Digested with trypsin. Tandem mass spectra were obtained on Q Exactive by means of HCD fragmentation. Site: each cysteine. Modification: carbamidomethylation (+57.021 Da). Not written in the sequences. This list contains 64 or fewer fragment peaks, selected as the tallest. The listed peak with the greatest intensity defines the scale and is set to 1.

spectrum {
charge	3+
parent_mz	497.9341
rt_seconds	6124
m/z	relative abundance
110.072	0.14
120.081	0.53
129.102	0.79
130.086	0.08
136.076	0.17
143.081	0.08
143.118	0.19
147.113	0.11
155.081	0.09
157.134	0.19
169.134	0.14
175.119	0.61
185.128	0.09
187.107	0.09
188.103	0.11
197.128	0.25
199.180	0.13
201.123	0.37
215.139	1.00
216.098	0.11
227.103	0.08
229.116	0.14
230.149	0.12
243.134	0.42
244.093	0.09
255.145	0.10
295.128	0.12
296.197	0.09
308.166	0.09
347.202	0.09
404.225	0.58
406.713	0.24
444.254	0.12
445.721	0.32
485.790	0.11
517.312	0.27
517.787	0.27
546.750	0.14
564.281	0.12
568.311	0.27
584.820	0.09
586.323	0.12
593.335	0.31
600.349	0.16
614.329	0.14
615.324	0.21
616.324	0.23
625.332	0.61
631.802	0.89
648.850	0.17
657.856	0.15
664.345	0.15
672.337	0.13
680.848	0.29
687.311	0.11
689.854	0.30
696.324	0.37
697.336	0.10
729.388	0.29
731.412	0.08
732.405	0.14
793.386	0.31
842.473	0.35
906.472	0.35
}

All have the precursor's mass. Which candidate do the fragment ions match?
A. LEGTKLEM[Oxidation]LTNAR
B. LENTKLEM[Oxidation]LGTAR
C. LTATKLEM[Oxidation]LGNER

Answer: B

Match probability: 0.99
Annotated peaks:
ion	m/z
a2	215.139
y1	175.119
y11^2	625.332
y4	404.225
b2	243.134
y8	906.472
y8-CH4SO	842.473
y7	793.386
y11-CH4SO^2	593.335
y12^2	689.854
y7-CH4SO	729.388
y12-H2O^2	680.848
y10^2	568.311
y5	517.312
y9^2	517.787
y11-H2O^2	616.324
y6-CH4SO	600.349
y12-CH4SO^2	657.856
y6	664.345
b5	586.323
y9-CH4SO^2	485.790
y3	347.202